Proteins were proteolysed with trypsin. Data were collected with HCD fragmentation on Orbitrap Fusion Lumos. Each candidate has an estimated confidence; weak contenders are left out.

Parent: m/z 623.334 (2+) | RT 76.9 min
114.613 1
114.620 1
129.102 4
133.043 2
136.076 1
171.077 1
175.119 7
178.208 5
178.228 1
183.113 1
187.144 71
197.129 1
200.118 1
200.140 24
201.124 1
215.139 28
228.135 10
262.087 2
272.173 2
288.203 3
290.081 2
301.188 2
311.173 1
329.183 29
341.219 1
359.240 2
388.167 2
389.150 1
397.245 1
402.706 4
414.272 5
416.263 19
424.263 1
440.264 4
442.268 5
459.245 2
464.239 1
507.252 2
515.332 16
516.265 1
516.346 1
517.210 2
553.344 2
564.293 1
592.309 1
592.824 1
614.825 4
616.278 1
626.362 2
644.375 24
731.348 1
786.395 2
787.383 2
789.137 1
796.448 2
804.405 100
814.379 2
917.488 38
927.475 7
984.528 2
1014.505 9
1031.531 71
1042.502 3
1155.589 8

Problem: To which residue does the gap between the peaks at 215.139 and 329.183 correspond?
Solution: The two peaks differ by 114.044; this matches asparagine (N), residue mass 114.043.

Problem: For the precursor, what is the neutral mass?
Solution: A neutral mass of 1244.653 Da follows from (m/z − 1.00728) × 2.

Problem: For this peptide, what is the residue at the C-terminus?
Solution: Arginine, symbol R.

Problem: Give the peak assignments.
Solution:
175.119	y1 +R
288.203	y2 +I
359.240	y3 +A
416.263	y4 +G
515.332	y5 +V
644.375	y6 +E
804.405	y7 +C(+57.02)
402.706	y7^2
917.488	y8 +I
459.245	y8^2
1031.531	y9 +N
516.265	y9^2
215.139	b2 +TL
329.183	b3 +N
442.268	b4 +I
731.348	b6 +C(+57.02)E
626.362	y6-H2O
786.395	y7-H2O
787.383	y7-NH3
1014.505	y9-NH3
564.293	y10-NH3^2
197.129	b2-H2O
311.173	b3-H2O
187.144	a2
301.188	a3
414.272	a4
614.825	precursor-NH3^2
200.140	int. LN-CO
228.135	int. LN
262.087	int. C(+57.02)E-CO
290.081	int. C(+57.02)E
341.219	int. LNI
388.167	int. NIC(+57.02)
389.150	int. C(+57.02)EV
517.210	int. NIC(+57.02)E
133.043	C(cam) immonium

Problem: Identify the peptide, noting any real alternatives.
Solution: TLNIC(+57.02)EVGAIR (confidence 0.99)

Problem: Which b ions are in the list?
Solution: b2, b3, b4 and b6.

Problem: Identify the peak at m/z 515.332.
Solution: m/z: 515.332 | Ion: y5 | Description: the last 5 residues (VGAIR), charge 1+

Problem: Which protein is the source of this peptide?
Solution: Complement component C6 (C6, F7HG52), residues 936 to 946; it is shared, with other genes numbering 1.

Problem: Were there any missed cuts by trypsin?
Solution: No site was missed.